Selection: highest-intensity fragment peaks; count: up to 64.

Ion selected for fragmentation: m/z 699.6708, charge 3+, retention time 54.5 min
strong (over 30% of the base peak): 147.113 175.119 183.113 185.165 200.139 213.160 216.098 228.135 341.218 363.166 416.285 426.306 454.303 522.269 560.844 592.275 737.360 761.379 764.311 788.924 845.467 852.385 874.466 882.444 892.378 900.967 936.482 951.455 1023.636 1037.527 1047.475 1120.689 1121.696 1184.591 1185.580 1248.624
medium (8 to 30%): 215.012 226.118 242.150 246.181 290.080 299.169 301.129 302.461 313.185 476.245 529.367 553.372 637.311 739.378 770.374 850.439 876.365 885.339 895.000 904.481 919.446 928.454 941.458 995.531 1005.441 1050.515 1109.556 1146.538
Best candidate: DKIQQMSSEVVDTNPYSR [high]
Elemental formula: C87H141N25O33S
Mass error: +2.9 ppm
Intensity explained: 19%
Species: Nasonia vitripennis
Observed mass: 2095.991 Da
Order not shown by the fragments: D1-E9, T13-N14, P15-S17
Matched peaks: 175.119 -> y1, 226.118 -> b2-H2O, 522.269 -> y4, 737.360 -> y6, 852.385 -> y7, 951.455 -> y8, 1047.475 -> b9, 1050.515 -> y9, 1146.538 -> b10
Further peaks fit a co-eluting peptide: NTFYLGEVGNASK, 2+, precursor 700.34. Ions: 147.113 -> y1, 216.098 -> b2, 363.166 -> b3, 476.245 -> y5, 761.379 -> y8, 874.466 -> y9, 1037.527 -> y10, 1184.591 -> y11

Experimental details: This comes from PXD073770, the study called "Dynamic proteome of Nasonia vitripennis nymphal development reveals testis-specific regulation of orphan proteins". The specimen is from Nasonia vitripennis. Proteolysis was carried out with trypsin. Instrument = Q Exactive HF.